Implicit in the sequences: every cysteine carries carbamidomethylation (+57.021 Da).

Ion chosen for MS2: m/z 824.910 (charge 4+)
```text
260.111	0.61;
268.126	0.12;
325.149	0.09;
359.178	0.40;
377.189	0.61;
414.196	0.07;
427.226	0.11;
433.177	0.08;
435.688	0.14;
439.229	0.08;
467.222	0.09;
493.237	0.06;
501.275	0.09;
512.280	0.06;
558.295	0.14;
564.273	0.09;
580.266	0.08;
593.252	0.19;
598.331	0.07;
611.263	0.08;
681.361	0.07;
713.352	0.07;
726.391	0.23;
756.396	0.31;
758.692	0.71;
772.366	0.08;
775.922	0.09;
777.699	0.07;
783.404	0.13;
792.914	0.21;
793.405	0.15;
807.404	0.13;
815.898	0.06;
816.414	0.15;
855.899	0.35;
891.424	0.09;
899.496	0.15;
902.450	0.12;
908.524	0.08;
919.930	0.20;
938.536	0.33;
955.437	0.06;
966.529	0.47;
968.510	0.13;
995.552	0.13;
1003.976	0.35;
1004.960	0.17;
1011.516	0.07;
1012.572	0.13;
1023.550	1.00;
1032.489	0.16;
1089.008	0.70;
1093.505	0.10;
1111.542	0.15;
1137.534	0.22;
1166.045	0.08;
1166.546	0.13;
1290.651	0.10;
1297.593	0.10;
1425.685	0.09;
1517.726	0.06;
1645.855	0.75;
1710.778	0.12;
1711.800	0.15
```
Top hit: DGVRGLTGPIGPP[Oxidation]GPAGAP[Oxidation]GDKGESGPSGPAGPTGAR
Match probability: 75%
Observed mass: 3295.611 Da
Assigned peaks: 501.28 [y5+]; 558.30 [y6+]; 726.39 [y8+]; 783.40 [y9+]; 1111.54 [y13+]; 1297.59 [y15+]; 1425.69 [y16+]; 713.35 [y16++]; 1710.78 [y19+]; 855.90 [y19++]; 891.42 [y20++]; 919.93 [y21++]; 955.44 [y22++]; 1003.98 [y23++]; 1032.49 [y24++]; 1089.01 [y25++]; 1137.53 [y26++]; 758.69 [y26+++]; 1166.05 [y27++]; 777.70 [y27+++]; 598.33 [b6+]; 756.40 [b8+]; 427.23 [b9++]; 966.53 [b10+]; 1023.55 [b11+]; 512.28 [b11++]; 681.36 [b7-H2O+]; 1517.73 [b35-NH3++]; 938.54 [a10+]; 995.55 [a11+]; 268.13 [internal-GPP[Oxidation]]; 325.15 [internal-GPP[Oxidation]G]; 414.20 [internal-P[Oxidation]GDK]; 467.22 [internal-P[Oxidation]GPAGA]; 493.24 [internal-PP[Oxidation]GPAG]; 1166.55 [y27++ iso1]

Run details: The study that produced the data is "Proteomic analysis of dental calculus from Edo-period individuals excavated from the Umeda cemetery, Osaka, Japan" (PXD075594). Protease used: trypsin. The measurements used Q Exactive Plus as the mass spectrometer and HCD for fragmentation.